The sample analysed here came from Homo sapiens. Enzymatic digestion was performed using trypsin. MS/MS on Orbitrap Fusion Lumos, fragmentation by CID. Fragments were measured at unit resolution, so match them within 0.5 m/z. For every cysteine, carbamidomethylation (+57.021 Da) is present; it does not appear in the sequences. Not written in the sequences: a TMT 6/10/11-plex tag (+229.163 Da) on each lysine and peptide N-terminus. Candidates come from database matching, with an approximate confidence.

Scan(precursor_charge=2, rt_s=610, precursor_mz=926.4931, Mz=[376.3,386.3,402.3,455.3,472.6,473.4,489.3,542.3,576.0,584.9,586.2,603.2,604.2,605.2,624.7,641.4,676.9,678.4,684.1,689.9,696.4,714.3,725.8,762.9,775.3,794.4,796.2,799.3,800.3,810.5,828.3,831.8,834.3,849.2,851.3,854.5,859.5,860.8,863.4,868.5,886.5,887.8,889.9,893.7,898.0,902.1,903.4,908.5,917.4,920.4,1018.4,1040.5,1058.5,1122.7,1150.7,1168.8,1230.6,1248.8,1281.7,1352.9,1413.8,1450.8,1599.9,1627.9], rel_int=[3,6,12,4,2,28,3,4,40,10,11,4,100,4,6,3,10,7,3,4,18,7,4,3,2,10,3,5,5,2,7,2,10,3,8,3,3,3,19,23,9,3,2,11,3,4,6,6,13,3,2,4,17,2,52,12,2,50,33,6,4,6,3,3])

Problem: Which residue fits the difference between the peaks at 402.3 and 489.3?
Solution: Taking the difference yields 87.0, in agreement with serine (S), residue mass 87.0.

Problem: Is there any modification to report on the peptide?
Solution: Affirmative: phosphorylation on S9.

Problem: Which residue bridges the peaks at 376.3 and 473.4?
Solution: The gap is 97.1, which matches proline (P), residue mass 97.1.

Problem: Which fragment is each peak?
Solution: 376.3: y1, 402.3: b2, 455.3: y2-H2O, 473.4: y2, 489.3: b3, 542.3: y3-H3PO4, 576.0: y7-H3PO4++, 586.2: b4-H2O, 604.2: b4, 605.2: b4 13C, 641.4: b9-H3PO4++, 676.9: y9-H3PO4++, 689.9: b10-H3PO4++, 696.4: y5-H3PO4, 725.8: y9++, 794.4: y5, 917.4: parent-H2O++, 1040.5: b6-H2O, 1058.5: b6, 1150.7: y7-H3PO4, 1248.8: y7, 1281.7: b9-H3PO4, 1450.8: y9

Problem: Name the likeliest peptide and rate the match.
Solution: GDSDPKPGS[Phospho]PK, very high